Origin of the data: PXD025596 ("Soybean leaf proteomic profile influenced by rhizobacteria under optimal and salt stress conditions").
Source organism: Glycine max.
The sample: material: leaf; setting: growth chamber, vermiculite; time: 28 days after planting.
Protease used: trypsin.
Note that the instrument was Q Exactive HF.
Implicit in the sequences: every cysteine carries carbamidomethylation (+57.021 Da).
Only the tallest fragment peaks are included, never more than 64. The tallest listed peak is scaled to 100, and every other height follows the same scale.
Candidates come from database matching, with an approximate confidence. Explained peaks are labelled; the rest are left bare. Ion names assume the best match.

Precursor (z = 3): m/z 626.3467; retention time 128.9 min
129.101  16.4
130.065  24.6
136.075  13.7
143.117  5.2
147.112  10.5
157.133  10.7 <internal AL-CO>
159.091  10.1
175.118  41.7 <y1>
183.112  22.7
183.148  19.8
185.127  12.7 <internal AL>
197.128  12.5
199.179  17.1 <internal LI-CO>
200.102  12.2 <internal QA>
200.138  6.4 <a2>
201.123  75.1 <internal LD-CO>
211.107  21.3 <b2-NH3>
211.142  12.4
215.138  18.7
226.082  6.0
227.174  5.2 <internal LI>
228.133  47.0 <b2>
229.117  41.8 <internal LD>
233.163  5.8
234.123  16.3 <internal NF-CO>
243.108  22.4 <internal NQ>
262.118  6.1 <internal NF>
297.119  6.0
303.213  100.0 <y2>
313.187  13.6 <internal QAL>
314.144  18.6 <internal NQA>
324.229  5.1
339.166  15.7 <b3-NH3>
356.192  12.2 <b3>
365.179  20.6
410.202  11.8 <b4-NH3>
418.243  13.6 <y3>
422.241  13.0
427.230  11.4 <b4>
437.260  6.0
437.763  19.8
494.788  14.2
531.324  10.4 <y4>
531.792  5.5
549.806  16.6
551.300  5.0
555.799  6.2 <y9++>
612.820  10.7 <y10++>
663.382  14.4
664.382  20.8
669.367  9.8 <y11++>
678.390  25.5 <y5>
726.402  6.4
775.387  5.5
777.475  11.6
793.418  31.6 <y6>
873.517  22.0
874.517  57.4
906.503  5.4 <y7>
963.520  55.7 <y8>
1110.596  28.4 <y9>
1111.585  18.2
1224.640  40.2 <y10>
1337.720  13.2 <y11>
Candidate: LNQALINFGLDFLDKR
Certainty: 99%
Mods: none
Mass error: -1.3 ppm
Bonds covered: 14 of 15
Protein match: serine--tRNA ligase (LOC100806082, I1LBD0)
Position in protein: 176-191
Organism: Glycine max
Neutral mass: 1876.018 Da
Residues whose order the peaks leave open: L1-N2